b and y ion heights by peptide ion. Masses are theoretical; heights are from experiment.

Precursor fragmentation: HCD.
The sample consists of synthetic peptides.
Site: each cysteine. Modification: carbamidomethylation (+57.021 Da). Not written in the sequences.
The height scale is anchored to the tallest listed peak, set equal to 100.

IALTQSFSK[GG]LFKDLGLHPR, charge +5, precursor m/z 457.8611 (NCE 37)
272.172/100% [y2]  579.336/94% [y5]  807.447/83% [y7]  185.128/63% [b2]  692.420/62% [y6]
409.231/47% [y3]  175.119/34% [y1]  1082.611/34% [y9]  935.542/29% [y8]  1195.695/21% [y10]
468.275/19% [y8++]  346.714/18% [y6++]  762.936/18% [y12++]  205.119/16% [y3++]  522.315/16% [y4]
298.213/14% [b3]  719.420/14% [y11++]  541.809/12% [y9++]  290.172/11% [y5++]  399.260/11% [b4]
598.351/11% [y10++]  879.986/10% [y14++]

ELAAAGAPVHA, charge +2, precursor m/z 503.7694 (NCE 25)
551.294/100% [y6]  622.331/79% [y7]  764.405/50% [y9]  693.368/44% [y8]  423.235/38% [y4]
243.134/35% [b2]  314.171/27% [b3]  385.208/16% [b4]  227.114/15% [y2]  494.272/13% [y5]
456.245/10% [b5]  382.706/7% [y9++]  347.188/6% [y8++]  311.669/5% [y7++]  439.248/3% [y10++]
513.267/3% [b6]  584.304/2% [b7]

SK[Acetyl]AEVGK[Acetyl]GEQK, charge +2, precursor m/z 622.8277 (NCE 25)
987.511/100% [y9]  258.145/77% [b2]  688.362/57% [y6]  916.473/39% [y8]  329.182/36% [b3]
787.431/32% [y7]  458.225/23% [b4]  461.235/18% [y4]  557.293/13% [b5]  614.314/9% [b6]
631.341/7% [y5]  784.420/7% [b7]  275.171/6% [y2]  579.312/6% [y10++]  147.113/4% [y1]
970.484/4% [b9]  1098.543/4% [b10]  404.214/2% [y3]  841.441/2% [b8]  494.259/1% [y9++]